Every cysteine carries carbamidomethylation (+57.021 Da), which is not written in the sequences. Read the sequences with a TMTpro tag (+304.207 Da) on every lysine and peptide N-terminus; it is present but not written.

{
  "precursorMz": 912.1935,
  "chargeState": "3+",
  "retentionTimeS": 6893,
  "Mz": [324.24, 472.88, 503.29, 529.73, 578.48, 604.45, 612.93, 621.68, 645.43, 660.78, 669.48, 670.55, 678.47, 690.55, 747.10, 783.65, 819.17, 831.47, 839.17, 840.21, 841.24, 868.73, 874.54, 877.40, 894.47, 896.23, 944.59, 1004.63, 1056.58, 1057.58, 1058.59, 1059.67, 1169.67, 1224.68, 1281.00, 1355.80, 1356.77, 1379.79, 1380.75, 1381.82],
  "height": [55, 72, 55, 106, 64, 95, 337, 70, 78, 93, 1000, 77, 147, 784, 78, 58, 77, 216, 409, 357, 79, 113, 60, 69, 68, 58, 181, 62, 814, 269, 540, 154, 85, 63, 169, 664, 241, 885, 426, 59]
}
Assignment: NLLGELNPSIPLLPDDILSQIR, 90%
Mods: only the fixed ones
Calculated mass: 2733.5601 Da
Error: -0.5 ppm
Protein: Nesprin-2 (SYNE2, Q8WXH0)
Position in protein: 2745-2766
Order taken from the database: N1-L3, G4-E5, P11-L12, P14-L18, S19-I21
Fragment ions: 472.88 b6^2, 503.29 y4, 529.73 b7^2, 578.48 b8^2, 645.43 b3, 678.47 b10^2, 690.55 y12^2, 747.10 y13^2, 783.65 b12^2, 831.47 b5, 839.17 y15^2, 896.23 y16^2, 944.59 b6, 1056.58 y9, 1057.58 y9 13C, 1058.59 b7, 1059.67 b7 13C, 1169.67 y10, 1281.00 b21^2, 1355.80 b10, 1356.77 b10 13C, 1379.79 y12, 1380.75 y12 13C

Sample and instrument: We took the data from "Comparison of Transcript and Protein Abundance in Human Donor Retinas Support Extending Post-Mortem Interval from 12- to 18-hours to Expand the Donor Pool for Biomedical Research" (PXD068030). Organism of origin: Homo sapiens. enzyme=trypsin. The measurements used Orbitrap Eclipse as the mass spectrometer and CID for fragmentation. Expect fragment mass errors of up to 0.5 m/z.